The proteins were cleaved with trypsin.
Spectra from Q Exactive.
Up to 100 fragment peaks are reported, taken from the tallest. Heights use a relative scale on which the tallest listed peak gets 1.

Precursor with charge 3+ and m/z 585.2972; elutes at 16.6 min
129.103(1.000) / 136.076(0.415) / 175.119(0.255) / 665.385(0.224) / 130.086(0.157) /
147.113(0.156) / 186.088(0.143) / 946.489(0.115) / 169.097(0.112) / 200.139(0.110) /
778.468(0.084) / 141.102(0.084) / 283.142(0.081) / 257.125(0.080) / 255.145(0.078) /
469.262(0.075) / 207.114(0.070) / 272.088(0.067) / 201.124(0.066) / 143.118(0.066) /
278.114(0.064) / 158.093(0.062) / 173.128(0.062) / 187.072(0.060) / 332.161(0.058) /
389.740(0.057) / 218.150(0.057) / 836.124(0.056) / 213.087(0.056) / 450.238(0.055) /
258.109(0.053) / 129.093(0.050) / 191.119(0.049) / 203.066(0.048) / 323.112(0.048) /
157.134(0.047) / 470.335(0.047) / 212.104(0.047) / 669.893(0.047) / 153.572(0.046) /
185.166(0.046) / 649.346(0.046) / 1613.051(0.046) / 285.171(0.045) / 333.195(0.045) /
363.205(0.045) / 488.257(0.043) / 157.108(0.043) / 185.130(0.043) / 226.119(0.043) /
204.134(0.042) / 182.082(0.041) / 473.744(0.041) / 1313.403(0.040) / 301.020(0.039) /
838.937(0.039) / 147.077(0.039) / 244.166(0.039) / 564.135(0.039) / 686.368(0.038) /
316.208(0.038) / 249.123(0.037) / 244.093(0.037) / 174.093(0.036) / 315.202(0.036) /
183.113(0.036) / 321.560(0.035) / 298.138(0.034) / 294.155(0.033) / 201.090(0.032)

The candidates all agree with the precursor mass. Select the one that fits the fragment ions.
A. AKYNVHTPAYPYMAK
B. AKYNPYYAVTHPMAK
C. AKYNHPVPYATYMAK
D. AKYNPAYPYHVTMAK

D

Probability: 0.99
Peak labels:
- y1-H2O, 129.103
- immonium Y, 136.076
- y1-NH3, 130.086
- y1, 147.113
- y8, 946.489
- b2, 200.139
- NPA internal, 283.142
- y2-NH3, 201.124
- y3-NH3, 332.161
- y2, 218.150
- y4, 450.238
- b3, 363.205
- y8(2+), 473.744
- y6, 686.368
- b2-NH3, 183.113